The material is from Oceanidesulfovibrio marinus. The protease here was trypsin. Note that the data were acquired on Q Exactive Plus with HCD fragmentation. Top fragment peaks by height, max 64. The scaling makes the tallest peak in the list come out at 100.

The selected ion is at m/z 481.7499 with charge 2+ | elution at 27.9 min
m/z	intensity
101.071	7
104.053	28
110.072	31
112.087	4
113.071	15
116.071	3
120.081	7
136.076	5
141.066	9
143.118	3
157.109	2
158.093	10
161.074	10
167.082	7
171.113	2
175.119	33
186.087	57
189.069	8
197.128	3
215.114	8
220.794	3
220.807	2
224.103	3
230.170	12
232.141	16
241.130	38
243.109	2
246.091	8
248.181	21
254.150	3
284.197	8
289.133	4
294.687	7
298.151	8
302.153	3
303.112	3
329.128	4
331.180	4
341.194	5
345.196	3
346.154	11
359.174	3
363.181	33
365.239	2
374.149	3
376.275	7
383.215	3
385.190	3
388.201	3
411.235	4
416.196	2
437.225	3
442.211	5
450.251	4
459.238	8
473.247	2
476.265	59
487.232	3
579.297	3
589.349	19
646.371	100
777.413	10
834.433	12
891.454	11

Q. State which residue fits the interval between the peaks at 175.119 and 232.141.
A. It works out to 57.022, which fits glycine (G) (residue mass 57.021).

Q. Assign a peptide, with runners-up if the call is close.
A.
1. AGGMGLIMGR, 99%

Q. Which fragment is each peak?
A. 175.12 (y_1), 232.14 (y_2), 363.18 (y_3), 476.27 (y_4), 589.35 (y_5), 646.37 (y_6), 777.41 (y_7), 834.43 (y_8), 891.45 (y_9), 186.09 (b_3), 374.15 (b_5), 487.23 (b_6), 157.11 (y_1-H2O), 215.11 (y_2-NH3), 346.15 (y_3-NH3), 459.24 (y_4-NH3), 101.07 (a_2), 158.09 (a_3), 143.12 (int GL-CO), 161.07 (int GM-CO), 171.11 (int GL), 189.07 (int GM), 246.09 (int GGM), 284.20 (int GLI), 302.15 (int MGL), 303.11 (int GGMG), 359.17 (int GMGL), 104.05 (M immonium), 112.09 (R-NH3 immonium)

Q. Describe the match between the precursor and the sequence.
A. The error is +1.6 ppm, given a calculated m/z of 481.7491.